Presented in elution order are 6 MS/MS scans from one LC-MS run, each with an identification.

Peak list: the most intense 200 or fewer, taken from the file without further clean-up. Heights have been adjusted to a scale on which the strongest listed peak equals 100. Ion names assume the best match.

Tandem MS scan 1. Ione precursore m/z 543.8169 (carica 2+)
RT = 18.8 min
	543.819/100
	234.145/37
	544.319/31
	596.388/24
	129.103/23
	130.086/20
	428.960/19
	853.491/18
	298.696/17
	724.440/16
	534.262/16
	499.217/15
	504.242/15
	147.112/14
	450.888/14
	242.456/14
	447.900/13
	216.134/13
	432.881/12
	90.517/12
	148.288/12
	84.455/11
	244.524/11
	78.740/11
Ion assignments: 147.11 is y1 +K, 234.15 is y2 +S, 596.39 is b6, 298.70 is b6++, 724.44 is b7 +Q, 853.49 is b8 +E, 129.10 is y1-H2O, 130.09 is y1-NH3, 216.13 is y2-H2O, 543.82 is precursor++, 544.32 is precursor++ isotope
Candidates:
1) RIIAAAQESK | probable

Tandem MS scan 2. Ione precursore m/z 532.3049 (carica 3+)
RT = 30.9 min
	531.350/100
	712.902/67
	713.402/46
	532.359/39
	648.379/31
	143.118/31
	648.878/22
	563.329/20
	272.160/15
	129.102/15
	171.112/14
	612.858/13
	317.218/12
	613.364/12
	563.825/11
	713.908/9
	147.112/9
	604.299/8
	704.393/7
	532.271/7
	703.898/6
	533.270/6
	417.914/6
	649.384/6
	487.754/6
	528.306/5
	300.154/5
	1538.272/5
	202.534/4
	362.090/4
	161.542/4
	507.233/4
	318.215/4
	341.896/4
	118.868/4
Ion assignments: 563.33 is y9++, 612.86 is y10++ +V, 648.38 is y11++ +A, 712.90 is y12++ +E, 171.11 is b2 +AV, 300.15 is b3 +E, 703.90 is y12-H2O++, 704.39 is y12-NH3++, 143.12 is a2, 272.16 is a3, 563.83 is y9++ isotope, 613.36 is y10++ isotope, 648.88 is y11++ isotope, 649.38 is y11++ 2nd isotope, 713.40 is y12++ isotope, 713.91 is y12++ 2nd isotope
Candidates:
1) AVEAVAKRPQLQER | probable

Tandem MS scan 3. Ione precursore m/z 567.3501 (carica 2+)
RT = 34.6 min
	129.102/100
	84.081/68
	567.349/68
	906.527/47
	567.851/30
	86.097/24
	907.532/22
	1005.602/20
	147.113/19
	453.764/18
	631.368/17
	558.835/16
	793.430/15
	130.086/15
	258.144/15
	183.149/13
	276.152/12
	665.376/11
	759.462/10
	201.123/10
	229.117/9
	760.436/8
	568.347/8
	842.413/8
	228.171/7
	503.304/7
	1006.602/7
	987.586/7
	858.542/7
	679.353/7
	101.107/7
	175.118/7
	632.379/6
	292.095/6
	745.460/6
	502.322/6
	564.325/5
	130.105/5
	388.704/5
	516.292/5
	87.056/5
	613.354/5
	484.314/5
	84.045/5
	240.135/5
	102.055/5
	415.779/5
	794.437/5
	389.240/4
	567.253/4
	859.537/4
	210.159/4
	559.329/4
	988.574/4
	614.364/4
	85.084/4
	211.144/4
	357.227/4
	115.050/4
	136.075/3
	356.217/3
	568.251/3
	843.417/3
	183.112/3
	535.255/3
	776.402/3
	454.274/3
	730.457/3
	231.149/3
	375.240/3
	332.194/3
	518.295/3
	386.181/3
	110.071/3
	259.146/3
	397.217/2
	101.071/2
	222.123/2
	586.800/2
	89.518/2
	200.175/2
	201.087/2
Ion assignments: 147.11 is y1 +K, 276.15 is y2 +E, 389.24 is y3 +I, 502.32 is y4 +L, 631.37 is y5 +E, 759.46 is y6 +K, 906.53 is y7 +F, 453.76 is y7++, 1005.60 is y8 +V, 503.30 is y8++, 228.17 is b2 +KV, 375.24 is b3 +F, 745.46 is b6 +KEL, 858.54 is b7 +I, 987.59 is b8 +E, 129.10 is y1-H2O, 130.09 is y1-NH3, 258.14 is y2-H2O, 484.31 is y4-H2O, 613.35 is y5-H2O, 988.57 is y8-NH3, 210.16 is b2-H2O, 211.14 is b2-NH3, 357.23 is b3-H2O, 101.11 is a1, 200.18 is a2, 558.84 is precursor-NH3++, 567.35 is precursor++, 356.22 is int(ELI), 518.30 is int(FKEL), 84.05 is Imm-E-H2O, 84.08 is Imm-K-NH3, 86.10 is Imm-L/I, 102.06 is Imm-E, 85.08 is Imm-K-NH3 isotope, 130.11 is y1-H2O isotope, 259.15 is y2-H2O isotope, 567.85 is precursor++ isotope, 907.53 is y7 isotope, 1006.60 is y8 isotope
Candidates:
1) KVFKELIEK | confident
Likely also present: SGM[Oxidation]YYVNQR, charge 2, m/z 567.26; its peaks: 175.12 is y1, 292.10 is b3, 516.29 is y4, 679.35 is y5, 842.41 is y6

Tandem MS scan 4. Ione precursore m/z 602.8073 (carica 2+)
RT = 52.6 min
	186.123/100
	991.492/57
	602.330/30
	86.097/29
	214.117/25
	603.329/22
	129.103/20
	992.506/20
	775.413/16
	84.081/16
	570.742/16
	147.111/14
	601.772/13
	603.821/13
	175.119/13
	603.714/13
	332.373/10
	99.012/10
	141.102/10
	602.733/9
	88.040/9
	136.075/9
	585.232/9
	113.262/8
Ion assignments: 147.11 is y1 +K, 775.41 is y7, 991.49 is y9 +SE, 214.12 is b2 +NV, 129.10 is y1-H2O, 186.12 is a2, 84.08 is Imm-K-NH3, 86.10 is Imm-L/I
Candidates:
1) NVSESEEGILK | probable

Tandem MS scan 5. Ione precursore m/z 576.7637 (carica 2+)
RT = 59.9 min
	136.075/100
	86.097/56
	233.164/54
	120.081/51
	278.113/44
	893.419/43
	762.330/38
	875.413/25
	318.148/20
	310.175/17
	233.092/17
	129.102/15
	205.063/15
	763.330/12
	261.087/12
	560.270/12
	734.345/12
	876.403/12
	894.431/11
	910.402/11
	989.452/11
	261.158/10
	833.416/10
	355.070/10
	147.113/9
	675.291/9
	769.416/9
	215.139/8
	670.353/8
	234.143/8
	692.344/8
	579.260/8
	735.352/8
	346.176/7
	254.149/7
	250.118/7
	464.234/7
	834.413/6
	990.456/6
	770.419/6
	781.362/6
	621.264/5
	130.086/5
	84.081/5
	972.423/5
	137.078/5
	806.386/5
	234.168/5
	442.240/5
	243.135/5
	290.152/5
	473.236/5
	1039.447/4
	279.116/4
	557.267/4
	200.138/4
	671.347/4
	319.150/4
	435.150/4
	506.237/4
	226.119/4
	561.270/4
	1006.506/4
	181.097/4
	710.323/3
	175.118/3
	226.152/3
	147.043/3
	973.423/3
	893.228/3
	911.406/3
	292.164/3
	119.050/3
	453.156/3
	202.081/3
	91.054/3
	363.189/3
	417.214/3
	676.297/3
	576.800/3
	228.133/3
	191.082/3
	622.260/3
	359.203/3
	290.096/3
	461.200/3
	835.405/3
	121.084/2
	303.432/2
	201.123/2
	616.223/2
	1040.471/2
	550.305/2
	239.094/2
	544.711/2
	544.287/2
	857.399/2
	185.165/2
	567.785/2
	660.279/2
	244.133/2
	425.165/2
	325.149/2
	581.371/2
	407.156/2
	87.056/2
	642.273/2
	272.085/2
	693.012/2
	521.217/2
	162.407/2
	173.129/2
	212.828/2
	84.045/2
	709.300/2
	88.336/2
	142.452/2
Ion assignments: 147.11 is y1 +K, 310.18 is y2 +Y, 473.24 is y3 +Y, 560.27 is y4 +S, 675.29 is y5 +D, 762.33 is y6 +S, 875.41 is y7 +I, 989.45 is y8 +N, 278.11 is b2 +YN, 129.10 is y1-H2O, 130.09 is y1-NH3, 292.16 is y2-H2O, 857.40 is y7-H2O, 972.42 is y8-NH3, 261.09 is b2-NH3, 461.20 is b4-NH3, 250.12 is a2, 173.13 is int(IS-CO), 200.14 is int(NI-CO), 201.12 is int(IS), 228.13 is int(NI), 272.09 is int(SDS-H2O), 290.10 is int(SDS), 84.08 is Imm-K-NH3, 86.10 is Imm-L/I, 87.06 is Imm-N, 136.08 is Imm-Y, 137.08 is Imm-Y isotope, 279.12 is b2 isotope, 561.27 is y4 isotope, 676.30 is y5 isotope, 763.33 is y6 isotope, 973.42 is y8-NH3 isotope, 990.46 is y8 isotope
Candidates:
1) YNISDSYYK | confident
Likely also present: M[Oxidation]GLVLDM[Oxidation]SPR, charge 2, m/z 575.78; its peaks: 175.12 is y1, 205.06 is b2, 318.15 is b3, 359.20 is y3, 417.21 is b4, 506.24 is y4, 621.26 is y5, 734.35 is y6, 833.42 is y7

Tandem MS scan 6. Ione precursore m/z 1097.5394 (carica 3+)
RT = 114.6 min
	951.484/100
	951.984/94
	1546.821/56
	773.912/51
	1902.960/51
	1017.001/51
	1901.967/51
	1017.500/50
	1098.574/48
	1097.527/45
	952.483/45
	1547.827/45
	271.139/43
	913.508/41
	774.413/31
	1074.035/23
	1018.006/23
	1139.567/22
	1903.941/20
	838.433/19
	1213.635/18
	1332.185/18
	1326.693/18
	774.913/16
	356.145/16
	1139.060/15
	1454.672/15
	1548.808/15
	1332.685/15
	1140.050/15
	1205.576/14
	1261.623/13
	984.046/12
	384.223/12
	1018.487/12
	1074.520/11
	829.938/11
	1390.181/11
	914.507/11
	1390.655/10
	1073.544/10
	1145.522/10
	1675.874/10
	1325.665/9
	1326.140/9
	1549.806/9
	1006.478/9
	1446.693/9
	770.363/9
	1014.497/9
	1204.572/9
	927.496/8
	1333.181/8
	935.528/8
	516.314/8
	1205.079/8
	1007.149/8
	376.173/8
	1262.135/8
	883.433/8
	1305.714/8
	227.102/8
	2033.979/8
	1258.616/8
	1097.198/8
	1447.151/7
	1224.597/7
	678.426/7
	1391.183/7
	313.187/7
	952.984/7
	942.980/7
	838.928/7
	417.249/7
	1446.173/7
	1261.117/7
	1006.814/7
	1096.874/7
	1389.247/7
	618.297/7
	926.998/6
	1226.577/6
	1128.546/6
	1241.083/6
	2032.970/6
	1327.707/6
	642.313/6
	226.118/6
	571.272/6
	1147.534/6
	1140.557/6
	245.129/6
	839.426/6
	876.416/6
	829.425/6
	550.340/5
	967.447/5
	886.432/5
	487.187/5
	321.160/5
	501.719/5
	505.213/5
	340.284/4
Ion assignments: 550.34 is y4, 678.43 is y5 +K, 935.53 is y7 +QE, 1305.71 is y11, 1546.82 is y14 +PGS, 773.91 is y14++, 1675.87 is y15 +E, 838.43 is y15++, 1901.97 is y17 +PE, 951.48 is y17++, 2032.97 is y18 +M, 1017.00 is y18++, 1073.54 is y19++ +L, 1139.06 is y20++ +M, 1204.57 is y21++ +M, 1261.12 is y22++ +L, 1325.67 is y23++ +E, 1390.18 is y24++ +E, 271.14 is b3 +AQA, 384.22 is b4 +L, 770.36 is b7 +QEE, 883.43 is b8 +L, 1014.50 is b9 +M, 1145.52 is b10 +M, 1258.62 is b11 +L, 829.43 is y15-H2O++, 942.98 is y17-NH3++, 227.10 is int(PE), 245.13 is int(LM), 313.19 is int(QAL), 356.15 is int(PEE), 376.17 is int(LMM), 487.19 is int(MPEE), 505.21 is int(ELMM), 774.41 is y14++ isotope, 774.91 is y14++ 2nd isotope, 838.93 is y15++ isotope, 839.43 is y15++ 2nd isotope, 951.98 is y17++ isotope, 952.48 is y17++ 2nd isotope, 952.98 is y17++ 3rd isotope, 1017.50 is y18++ isotope, 1018.01 is y18++ 2nd isotope, 1139.57 is y20++ isotope, 1205.08 is y21++ isotope, 1205.58 is y21++ 2nd isotope, 1261.62 is y22++ isotope, 1262.14 is y22++ 2nd isotope, 1547.83 is y14 isotope, 1902.96 is y17 isotope, 2033.98 is y18 isotope
Candidates:
1) AQALQEELMMLMPEEPGSGALEQEKYIVR | confident

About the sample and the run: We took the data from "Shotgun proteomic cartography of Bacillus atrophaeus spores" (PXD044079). Species sampled: Bacillus atrophaeus ATCC 9372. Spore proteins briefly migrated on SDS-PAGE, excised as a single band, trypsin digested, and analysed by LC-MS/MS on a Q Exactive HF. Digestion: trypsin. Acquired on Q Exactive HF.